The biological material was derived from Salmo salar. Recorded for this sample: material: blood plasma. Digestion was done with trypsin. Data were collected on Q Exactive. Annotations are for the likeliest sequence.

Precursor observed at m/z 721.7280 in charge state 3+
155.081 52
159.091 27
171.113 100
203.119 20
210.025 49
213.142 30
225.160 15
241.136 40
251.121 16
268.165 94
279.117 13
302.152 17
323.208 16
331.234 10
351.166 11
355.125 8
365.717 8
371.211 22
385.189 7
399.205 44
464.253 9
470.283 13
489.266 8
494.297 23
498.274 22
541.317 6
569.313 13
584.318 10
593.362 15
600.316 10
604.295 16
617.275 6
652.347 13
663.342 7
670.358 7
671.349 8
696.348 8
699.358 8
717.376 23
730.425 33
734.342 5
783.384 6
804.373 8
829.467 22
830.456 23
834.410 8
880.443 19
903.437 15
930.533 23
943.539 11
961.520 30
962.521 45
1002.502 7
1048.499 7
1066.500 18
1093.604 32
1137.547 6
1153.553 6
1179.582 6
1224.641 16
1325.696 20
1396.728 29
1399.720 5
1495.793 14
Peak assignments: {"y(3)": 331.23, "y(4)": 494.30, "y(5)": 593.36, "y(6)": 730.43, "y(6)++": 365.72, "y(8)": 930.53, "y(9)": 1093.60, "y(10)": 1224.64, "y(11)": 1325.70, "y(11)++": 663.34, "y(12)": 1396.73, "y(13)": 1495.79, "b(2)": 171.11, "internal-PGL": 268.17, "internal-GLM": 302.15, "internal-PGLM": 399.21, "internal-PGLMV": 498.27, "internal-PGLMVA": 569.31}
Candidates, best first:
* AVVPGLMVATMYTVHVYALK	almost certain
Mods: none; Chemical formula: C101H163N23O25S2; Precursor mass error: -0.5 ppm; Matched intensity: 42%; Bonds covered: 11 of 19; Measured neutral mass: 2162.162 Da